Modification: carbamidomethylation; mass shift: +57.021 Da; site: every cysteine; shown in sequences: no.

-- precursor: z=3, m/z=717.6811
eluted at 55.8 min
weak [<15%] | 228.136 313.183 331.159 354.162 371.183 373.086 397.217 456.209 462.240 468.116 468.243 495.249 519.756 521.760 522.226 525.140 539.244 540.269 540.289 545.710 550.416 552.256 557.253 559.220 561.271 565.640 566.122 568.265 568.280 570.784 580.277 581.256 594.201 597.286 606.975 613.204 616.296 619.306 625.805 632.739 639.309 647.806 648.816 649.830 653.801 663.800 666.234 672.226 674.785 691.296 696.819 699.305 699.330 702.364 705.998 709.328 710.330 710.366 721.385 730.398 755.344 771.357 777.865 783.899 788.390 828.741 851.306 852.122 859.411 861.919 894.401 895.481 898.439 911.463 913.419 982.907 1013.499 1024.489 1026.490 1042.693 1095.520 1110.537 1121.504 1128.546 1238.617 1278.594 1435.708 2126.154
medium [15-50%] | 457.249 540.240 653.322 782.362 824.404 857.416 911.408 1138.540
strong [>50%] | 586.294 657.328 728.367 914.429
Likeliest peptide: AGADPQIEELNVGEAAEPQGR, probability 0.99
Formula: C89H143N27O35
Theoretical neutral mass: 2150.0240 Da
Mass error: -1.2 ppm
Explained intensity: 63%
Bond coverage: 12 of 20
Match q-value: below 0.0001
Neutral mass: 2150.021 Da
Stretches of unproven order: A1-Q6, P18-R21
Labelled peaks: 914.429 y9, 728.367 y7, 586.294 y5, 657.328 y6, 457.249 y4, 653.322 b7, 911.408 b9, 1138.540 b11, 540.240 b6, 782.362 b8, 857.416 y8, 710.366 y7-18, 597.286 internal PQIEE, 468.243 internal PQIE, 1024.489 b10, 1013.499 y10, 1121.504 b11-17, 1110.537 a11, 522.226 b6-18, 568.280 y5-18, 639.309 y6-18, 861.919 y16-17^2

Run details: The digestion used trypsin. Mass spectrometer: timsTOF Pro.